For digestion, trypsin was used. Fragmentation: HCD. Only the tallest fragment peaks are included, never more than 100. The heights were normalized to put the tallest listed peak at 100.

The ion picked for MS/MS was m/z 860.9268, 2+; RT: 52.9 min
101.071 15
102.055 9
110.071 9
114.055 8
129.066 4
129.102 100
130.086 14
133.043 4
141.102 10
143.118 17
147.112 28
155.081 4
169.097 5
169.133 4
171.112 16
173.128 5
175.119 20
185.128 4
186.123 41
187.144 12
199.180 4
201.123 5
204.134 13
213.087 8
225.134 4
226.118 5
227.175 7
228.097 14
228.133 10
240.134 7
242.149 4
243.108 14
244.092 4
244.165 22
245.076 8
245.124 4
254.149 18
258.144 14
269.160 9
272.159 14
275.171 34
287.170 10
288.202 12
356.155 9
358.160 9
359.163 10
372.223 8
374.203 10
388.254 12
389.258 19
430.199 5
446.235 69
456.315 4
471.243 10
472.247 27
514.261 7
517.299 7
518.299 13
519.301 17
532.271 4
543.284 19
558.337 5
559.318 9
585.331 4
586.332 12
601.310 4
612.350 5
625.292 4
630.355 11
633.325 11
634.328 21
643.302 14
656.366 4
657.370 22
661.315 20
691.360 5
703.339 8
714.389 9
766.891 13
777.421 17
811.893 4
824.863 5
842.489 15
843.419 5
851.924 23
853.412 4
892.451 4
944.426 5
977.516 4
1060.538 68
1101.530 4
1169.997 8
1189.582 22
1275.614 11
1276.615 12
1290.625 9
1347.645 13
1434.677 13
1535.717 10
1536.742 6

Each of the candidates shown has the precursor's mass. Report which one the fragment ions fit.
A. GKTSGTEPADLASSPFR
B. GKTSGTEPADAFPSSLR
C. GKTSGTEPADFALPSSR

Result: C, GKTSGTEPADFALPSSR. Tally of matched b and y ions: 15 for A, 17 for B and 19 for C.

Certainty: 0.99
What each peak is:
y4	446.235
y10	1060.538
b2	186.123
p-H2O²⁺	851.924
y11	1189.582
b7	661.315
y1	175.119
y7	777.421
b7-H2O	643.302
y13	1347.645
y14	1434.677
b13 isotope	1276.615
y6	630.355
b13	1275.614
b4	374.203
y15	1535.717
b3	287.170
b3-H2O	269.160
immonium E	102.055
y12	1290.625
y5	559.318
b6-H2O	514.261
b10	944.426
b2-NH3	169.097
y6-H2O	612.350
y8	892.451
b6	532.271
y2-NH3	245.124